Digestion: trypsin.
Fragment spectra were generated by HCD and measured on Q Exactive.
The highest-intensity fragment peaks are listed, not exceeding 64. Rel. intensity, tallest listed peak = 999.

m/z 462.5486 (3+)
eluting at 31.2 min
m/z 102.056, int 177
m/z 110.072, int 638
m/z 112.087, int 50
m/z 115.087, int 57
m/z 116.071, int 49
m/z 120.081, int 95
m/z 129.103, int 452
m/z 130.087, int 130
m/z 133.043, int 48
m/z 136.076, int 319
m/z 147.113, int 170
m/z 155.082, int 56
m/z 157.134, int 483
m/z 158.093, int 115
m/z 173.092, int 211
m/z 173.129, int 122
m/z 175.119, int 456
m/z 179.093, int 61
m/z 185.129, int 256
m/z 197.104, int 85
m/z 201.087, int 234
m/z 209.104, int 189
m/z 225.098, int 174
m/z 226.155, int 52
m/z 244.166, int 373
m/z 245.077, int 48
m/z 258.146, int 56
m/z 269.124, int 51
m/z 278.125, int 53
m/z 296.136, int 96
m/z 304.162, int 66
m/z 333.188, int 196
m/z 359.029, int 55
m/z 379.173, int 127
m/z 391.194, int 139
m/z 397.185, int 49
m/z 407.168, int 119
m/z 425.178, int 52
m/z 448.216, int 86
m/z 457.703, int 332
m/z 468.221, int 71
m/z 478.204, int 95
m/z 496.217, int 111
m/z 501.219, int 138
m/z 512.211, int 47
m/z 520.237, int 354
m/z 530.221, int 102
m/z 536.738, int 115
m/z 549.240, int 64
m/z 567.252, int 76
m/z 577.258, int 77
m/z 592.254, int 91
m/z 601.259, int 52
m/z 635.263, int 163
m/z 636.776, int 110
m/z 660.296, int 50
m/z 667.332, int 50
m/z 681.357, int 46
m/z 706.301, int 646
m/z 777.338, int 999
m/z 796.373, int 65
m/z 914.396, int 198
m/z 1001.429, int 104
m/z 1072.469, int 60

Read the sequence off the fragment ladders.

With a charge of 3+, the precursor at m/z 462.5486 amounts to 1384.624 Da as a neutral molecule.

The y series goes from the C-terminus, and its starting value is water plus a proton (19.018):
y1 175.119: +156.101 = R
y2 304.162: +129.043 = E
y3 391.194: +87.032 = S
y4 520.237: +129.043 = E
y5 635.263: +115.026 = D
y6 706.301: +71.038 = A
y7 777.338: +71.037 = A
y8 914.396: +137.058 = H
y9 1001.429: +87.033 = S
y10 1072.469: +71.040 = A
MH+ - last y ion: 313.16 = an unassigned stretch

Partial sequence: <gap 313.16>ASHAADESER.

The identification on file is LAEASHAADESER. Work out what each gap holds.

313.16: LAE, 313.164 by calculation
Calculated mass 1384.622 Da; observed 1384.624 Da.

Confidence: 0.99
Annotation:
y1	175.119
y2	304.162
y3	391.194
y4	520.237
y5	635.263
y6	706.301
y7	777.338
y8	914.396
y8++	457.703
y9	1001.429
y9++	501.219
y10	1072.469
y10++	536.738
y11++	601.259
y12++	636.776
b2	185.129
y1-NH3	158.093
y11-H2O++	592.254
a2	157.134
int. AE-CO	173.092
int. SH-CO	197.104
int. AE	201.087
int. HA	209.104
int. SH	225.098
int. DE	245.077
int. ASH-H2O	278.125
int. ASH	296.136
int. EASH	425.178
imm E	102.056
imm H	110.072
imm R-NH3	112.087